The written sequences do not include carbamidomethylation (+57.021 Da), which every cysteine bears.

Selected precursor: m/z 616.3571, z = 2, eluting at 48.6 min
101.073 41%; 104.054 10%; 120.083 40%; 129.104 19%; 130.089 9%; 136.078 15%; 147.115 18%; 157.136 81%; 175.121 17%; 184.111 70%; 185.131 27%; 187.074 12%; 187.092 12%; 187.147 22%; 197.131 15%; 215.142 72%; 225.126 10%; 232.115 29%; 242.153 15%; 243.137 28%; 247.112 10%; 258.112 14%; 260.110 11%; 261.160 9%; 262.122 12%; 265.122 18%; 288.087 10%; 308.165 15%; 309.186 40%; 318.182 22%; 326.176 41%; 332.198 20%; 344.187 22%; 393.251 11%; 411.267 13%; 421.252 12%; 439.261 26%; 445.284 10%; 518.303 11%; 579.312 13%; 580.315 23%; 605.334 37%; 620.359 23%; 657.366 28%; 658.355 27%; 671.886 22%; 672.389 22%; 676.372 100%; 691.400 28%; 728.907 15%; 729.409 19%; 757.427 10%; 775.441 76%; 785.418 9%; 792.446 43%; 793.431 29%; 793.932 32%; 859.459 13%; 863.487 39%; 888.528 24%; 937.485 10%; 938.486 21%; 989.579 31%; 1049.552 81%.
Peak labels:
  147.12 y1
  261.16 y3
  318.18 y4
  518.30 y6
  605.33 y7
  676.37 y8
  775.44 y9
  888.53 y10
  989.58 y11
  243.14 b2
  344.19 b3
  129.10 y1-H2O
  130.09 y1-NH3
  658.36 y8-H2O
  757.43 y9-H2O
  225.13 b2-H2O
  326.18 b3-H2O
  439.26 b4-H2O
  215.14 a2
Candidate peptides:
* ELTLVASSLGGGK 0.99
Modifications: none; Formula: C53H94N14O19; Calculated monoisotopic mass: 1230.6820 Da; Error: +14.3 ppm; Bond coverage: 9 of 12; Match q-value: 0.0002; Source protein: L-serine deaminase (sdaAB, A0A2X0QQU0); Organism: Brochothrix thermosphacta; Neutral mass: 1230.700 Da; Order not fixed by the main ion series: E1-L2, S8-L9
Probably co-isolated: AIGEATAANFLR (2+, m/z 617.34): y1 175.12, b2 185.13, b3 242.15, y5 620.36, y6 691.40, y7 792.45, y8 863.49, y10 1049.55

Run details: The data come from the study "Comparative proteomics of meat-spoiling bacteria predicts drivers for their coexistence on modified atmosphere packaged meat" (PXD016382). Sample conditions: material: bacterial cells; medium: meat simulation medium; time: exponential growth phase. Enzyme: trypsin. Fragmentation: HCD; instrument: Q Exactive HF-X.